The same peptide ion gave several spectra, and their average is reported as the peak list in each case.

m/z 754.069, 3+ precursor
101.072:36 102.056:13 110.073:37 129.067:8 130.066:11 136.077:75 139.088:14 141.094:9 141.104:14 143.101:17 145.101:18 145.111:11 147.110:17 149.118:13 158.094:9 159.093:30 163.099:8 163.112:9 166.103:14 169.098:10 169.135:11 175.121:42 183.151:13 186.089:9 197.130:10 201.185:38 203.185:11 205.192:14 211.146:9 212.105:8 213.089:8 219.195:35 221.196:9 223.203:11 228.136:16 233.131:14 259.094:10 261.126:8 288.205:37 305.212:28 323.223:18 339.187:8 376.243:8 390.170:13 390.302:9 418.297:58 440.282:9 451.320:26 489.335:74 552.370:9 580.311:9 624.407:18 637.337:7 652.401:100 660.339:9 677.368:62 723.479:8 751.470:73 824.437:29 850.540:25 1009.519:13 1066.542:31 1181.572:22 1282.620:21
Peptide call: (+304.21)-IAYVVQTN(+0.98)GGQFPYELR
Match probability: 0.99
PTMs: an iTRAQ 8-plex tag on the N-terminus and deamidation on N8 | Calculated monoisotopic mass: 2259.1842 Da | Matched intensity: 63% | Cleavages seen: 14 of 16 | Protein: Tol-Pal system protein TolB (tolB, P0A855) | Residues the ladder does not order: G10-Q11, Y14-E15
Ion assignments: 101.07 -> imm Q; 102.06 -> imm E; 136.08 -> imm Y; 158.09 -> y1-NH3; 175.12 -> y1; 186.09 -> int. GQ; 228.14 -> int. VQ; 233.13 -> int. PY-CO; 261.13 -> int. PY; 288.21 -> y2; 305.21 -> intact tag; 339.19 -> y5++; 390.17 -> int. PYE; 390.30 -> a1; 418.30 -> b1; 489.34 -> b2; 580.31 -> y4; 624.41 -> a3; 652.40 -> b3; 660.34 -> y5-NH3; 677.37 -> y5; 723.48 -> a4; 751.47 -> b4; 824.44 -> y6; 850.54 -> b5; 1009.52 -> y8; 1066.54 -> y9; 1181.57 -> y10; 1282.62 -> y11

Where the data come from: The sample is from Escherichia coli. Fragmentation used: HCD.